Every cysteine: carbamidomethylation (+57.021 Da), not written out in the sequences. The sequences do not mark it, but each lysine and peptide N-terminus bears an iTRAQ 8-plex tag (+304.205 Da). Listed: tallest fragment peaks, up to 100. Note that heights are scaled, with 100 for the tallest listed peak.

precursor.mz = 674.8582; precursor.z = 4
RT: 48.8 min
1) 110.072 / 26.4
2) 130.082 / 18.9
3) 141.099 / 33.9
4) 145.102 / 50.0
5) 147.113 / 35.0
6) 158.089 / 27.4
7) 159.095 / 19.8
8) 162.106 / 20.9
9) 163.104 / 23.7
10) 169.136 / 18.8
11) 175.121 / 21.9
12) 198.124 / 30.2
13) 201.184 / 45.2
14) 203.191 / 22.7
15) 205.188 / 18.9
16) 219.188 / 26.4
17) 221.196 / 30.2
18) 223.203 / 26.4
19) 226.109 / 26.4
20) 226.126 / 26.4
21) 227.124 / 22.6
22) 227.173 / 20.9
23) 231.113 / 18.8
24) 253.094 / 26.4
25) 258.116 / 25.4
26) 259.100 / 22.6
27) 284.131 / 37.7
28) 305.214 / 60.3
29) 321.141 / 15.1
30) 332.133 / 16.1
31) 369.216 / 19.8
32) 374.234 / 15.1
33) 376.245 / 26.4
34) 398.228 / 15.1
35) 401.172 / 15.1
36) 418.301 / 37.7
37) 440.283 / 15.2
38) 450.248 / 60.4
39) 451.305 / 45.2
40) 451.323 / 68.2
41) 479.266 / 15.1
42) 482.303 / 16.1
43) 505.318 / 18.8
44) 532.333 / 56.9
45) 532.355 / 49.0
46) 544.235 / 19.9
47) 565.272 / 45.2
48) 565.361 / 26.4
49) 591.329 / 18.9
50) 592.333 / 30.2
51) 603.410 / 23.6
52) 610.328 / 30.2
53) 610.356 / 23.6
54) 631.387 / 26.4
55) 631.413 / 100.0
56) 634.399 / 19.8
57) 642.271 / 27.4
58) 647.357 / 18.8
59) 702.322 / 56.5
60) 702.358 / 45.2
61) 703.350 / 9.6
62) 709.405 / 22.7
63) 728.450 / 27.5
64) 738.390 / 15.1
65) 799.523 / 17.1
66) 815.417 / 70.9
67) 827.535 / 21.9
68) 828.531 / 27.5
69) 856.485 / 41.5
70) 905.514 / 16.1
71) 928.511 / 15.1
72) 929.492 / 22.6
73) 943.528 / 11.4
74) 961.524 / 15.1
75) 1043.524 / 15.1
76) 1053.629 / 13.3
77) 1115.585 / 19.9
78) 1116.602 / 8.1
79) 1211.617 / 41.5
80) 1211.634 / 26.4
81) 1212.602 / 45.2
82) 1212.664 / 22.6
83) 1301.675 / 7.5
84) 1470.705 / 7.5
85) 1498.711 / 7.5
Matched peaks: y1 +R (175.12) | y3 +FQ (450.25) | y4 +D (565.27) | y5 +H (702.32) | y6 +I (815.42) | y7 +I (928.51) | y8 +D (1043.52) | y10 +PA (1211.62) | b1 +I (418.30) | b2 +N (532.33) | b3 +V (631.41) | b4 +P (728.45) | b5 +V (827.54) | b19-17^2 (1115.59) | a3 (603.41) | imm. H (110.07) | tag ion (305.21)
Top candidate: INVPVPQFGGGDPADIIHDFQR [99%]
Elemental formula: C115[13C]7H186N33[15N]O35 | Theoretical neutral mass: 2695.4025 Da | Intensity explained: 30% | Bonds covered: 13 of 21 | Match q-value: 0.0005 | Organism: Mus musculus | Order not fixed by the main ion series: P6-D12, P13-A14, F20-Q21

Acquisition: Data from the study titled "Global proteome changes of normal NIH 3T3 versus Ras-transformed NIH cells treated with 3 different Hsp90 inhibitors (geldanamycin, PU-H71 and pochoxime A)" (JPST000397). The sample originates from Mus musculus. Recorded for this sample: material: cultured fibroblast cells; time: 24 h treatment; medium: DMEM with 10% fetal bovine serum; mixed in run: normal NIH-3T3 and Ras-transformed NIH-3T3 cells treated with vehicle (DMSO), geldanamycin, PU-H71 or pochoxime A. Enzyme: trypsin. Instrument used: TripleTOF 5600.